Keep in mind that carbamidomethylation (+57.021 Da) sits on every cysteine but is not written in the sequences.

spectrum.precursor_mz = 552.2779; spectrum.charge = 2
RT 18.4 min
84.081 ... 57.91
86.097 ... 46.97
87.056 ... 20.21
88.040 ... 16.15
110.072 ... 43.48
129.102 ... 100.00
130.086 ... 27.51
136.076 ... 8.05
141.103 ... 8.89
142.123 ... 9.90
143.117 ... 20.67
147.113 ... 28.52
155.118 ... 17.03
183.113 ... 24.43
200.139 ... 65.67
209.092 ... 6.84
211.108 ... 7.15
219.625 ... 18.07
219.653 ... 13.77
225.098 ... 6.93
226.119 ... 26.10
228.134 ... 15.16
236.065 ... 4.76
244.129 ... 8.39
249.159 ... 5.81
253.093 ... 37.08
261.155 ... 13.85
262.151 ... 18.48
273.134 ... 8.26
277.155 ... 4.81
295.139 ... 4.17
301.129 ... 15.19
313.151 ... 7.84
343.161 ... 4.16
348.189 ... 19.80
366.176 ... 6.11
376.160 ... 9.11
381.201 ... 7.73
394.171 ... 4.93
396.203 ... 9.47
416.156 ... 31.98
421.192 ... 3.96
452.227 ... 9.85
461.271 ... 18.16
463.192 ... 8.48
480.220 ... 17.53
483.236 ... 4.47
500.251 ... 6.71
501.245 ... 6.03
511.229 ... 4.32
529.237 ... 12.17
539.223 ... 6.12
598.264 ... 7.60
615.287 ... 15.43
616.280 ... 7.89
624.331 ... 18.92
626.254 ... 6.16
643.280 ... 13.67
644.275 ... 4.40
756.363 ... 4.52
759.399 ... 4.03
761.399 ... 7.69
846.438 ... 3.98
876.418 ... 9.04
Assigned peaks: {"147.113": "y1", "261.155": "y2", "348.189": "y3", "461.271": "y4", "624.331": "y5", "761.399": "y6", "381.201": "y6^2+", "876.418": "y7", "228.134": "b2", "343.161": "b3", "480.220": "b4", "643.280": "b5", "756.363": "b6", "129.102": "y1-18", "130.086": "y1-17", "244.129": "y2-17", "211.108": "b2-17", "463.192": "b4-17", "626.254": "b5-17", "87.056": "a1", "200.139": "a2", "452.227": "a4", "615.287": "a5", "225.098": "int(DH-28)", "249.159": "int(YL-28)", "253.093": "int(DH)", "273.134": "int(HY-28)", "277.155": "int(YL)", "301.129": "int(HY)", "366.176": "int(LDH)", "416.156": "int(DHY)", "501.245": "int(HYLS)", "529.237": "int(LDHY)", "84.081": "imm(K-17)", "86.097": "imm(L/I)", "88.040": "imm(D)", "110.072": "imm(H)", "136.076": "imm(Y)"}
Peptide: NLDHYLSNK
ID confidence: 99%
Chemical formula: C48H74N14O16
Mass error: +0.5 ppm
Share of listed intensity explained: 75%
Source protein: Serine/threonine protein kinase VPS15, putative (PF3D7_0823000, Q8IB64)

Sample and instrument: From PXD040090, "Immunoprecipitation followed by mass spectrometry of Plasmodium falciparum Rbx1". This sample is of Plasmodium falciparum 3D7 origin. Recorded for this sample: treatment: Myc-Trap immunoprecipitation; extract: anti-Myc immunoprecipitate eluate. The proteins were cleaved with trypsin. Acquired on Q Exactive HF with HCD.